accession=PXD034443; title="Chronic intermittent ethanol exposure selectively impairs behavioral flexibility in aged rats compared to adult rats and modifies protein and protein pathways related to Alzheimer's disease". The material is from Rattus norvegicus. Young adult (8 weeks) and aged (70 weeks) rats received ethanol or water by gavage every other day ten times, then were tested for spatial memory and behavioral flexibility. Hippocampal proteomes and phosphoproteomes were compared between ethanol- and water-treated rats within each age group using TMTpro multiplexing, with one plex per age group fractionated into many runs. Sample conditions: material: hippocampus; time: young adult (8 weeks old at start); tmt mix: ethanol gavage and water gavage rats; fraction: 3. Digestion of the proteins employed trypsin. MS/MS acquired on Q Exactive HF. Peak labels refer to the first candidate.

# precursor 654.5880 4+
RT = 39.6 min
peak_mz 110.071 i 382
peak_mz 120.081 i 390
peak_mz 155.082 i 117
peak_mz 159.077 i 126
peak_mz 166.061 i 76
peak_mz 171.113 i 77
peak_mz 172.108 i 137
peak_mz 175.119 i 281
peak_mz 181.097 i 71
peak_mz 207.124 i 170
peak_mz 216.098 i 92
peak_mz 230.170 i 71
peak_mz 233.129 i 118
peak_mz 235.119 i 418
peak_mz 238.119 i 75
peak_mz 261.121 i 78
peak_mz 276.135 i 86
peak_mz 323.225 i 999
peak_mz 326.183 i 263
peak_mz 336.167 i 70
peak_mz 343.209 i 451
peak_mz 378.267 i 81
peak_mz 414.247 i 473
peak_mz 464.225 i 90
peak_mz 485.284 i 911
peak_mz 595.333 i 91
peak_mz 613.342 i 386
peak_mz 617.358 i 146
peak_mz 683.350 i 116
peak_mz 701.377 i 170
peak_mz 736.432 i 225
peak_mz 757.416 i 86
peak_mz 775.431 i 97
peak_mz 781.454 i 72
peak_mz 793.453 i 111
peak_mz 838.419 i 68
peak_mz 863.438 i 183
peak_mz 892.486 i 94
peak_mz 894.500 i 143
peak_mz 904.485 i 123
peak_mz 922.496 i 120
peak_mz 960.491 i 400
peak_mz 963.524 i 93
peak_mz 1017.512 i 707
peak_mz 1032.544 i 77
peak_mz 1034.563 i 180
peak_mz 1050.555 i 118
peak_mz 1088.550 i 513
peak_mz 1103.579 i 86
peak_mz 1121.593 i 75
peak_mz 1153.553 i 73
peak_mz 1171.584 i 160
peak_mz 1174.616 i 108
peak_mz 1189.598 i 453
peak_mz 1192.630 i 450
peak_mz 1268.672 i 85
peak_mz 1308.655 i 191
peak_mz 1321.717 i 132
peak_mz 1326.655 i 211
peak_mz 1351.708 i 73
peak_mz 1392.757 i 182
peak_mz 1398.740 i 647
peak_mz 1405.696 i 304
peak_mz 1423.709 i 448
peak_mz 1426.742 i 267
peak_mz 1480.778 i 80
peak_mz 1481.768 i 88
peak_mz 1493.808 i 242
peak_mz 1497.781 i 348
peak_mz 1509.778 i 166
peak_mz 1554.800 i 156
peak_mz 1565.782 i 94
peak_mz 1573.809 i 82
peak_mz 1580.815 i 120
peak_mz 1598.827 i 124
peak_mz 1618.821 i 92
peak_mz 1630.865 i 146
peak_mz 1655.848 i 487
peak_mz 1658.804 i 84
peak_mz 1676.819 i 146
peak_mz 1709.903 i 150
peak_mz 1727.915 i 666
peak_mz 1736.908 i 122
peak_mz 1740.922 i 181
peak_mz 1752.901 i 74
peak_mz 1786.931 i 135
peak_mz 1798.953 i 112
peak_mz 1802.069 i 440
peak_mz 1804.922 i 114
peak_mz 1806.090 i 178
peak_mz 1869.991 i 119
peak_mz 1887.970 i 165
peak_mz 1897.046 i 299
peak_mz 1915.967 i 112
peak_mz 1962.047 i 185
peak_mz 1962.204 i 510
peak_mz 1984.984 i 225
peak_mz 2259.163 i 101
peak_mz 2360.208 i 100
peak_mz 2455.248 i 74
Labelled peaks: 175.119 is y1 +R | 343.209 is y3 +PA | 172.108 is y3(2+) | 414.247 is y4 +A | 485.284 is y5 +A | 613.342 is y6 +Q | 863.438 is y8 +YS | 960.491 is y9 +P | 1017.512 is y10 +G | 1088.550 is y11 +A | 1189.598 is y12 +T | 1326.655 is y13 +H | 1423.709 is y14 +P | 1565.782 is y16 +AA | 775.431 is b6 | 922.496 is b7 +F | 1050.555 is b8 +Q | 1121.593 is b9 +A | 1192.630 is b10 +A | 1426.742 is b12 +PH | 1598.827 is b14 +TA | 1655.848 is b15 +G | 1752.901 is b16 +P | 1915.967 is b17 +Y | 326.183 is y3-NH3 | 683.350 is y7-NH3 | 1171.584 is y12-H2O | 1308.655 is y13-H2O | 1405.696 is y14-H2O | 1676.819 is y17-NH3 | 838.419 is y17-H2O(2+) | 757.416 is b6-H2O | 904.485 is b7-H2O | 1032.544 is b8-H2O | 1103.579 is b9-H2O | 1174.616 is b10-H2O | 1509.778 is b13-H2O | 1580.815 is b14-H2O | 1984.984 is b18-H2O | 378.267 is a1 | 894.500 is a7 | 1398.740 is a12 | 1887.970 is a17 | 155.082 is internal GP | 159.077 is internal TG | 207.124 is internal PH-CO | 216.098 is internal SQ | 235.119 is internal PH | 276.135 is internal FQ | 336.167 is internal PHT | 464.225 is internal PHTAG | 110.071 is H immonium | 120.081 is F immonium
Peptide: (tmtpro)-TGPTGGFQAAPHTAGPYSQAAPAR
Posterior probability: 98%
Chemical formula: C109[13C]7H176N32[15N]2O35
Monoisotopic mass: 2614.3213 Da
Precursor error: +0.6 ppm
Intensity explained: 61%
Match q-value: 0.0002
Taxon: Rattus norvegicus
Precursor neutral mass: 2614.323 Da
Stretches of unproven order: T1-G6, P22-A23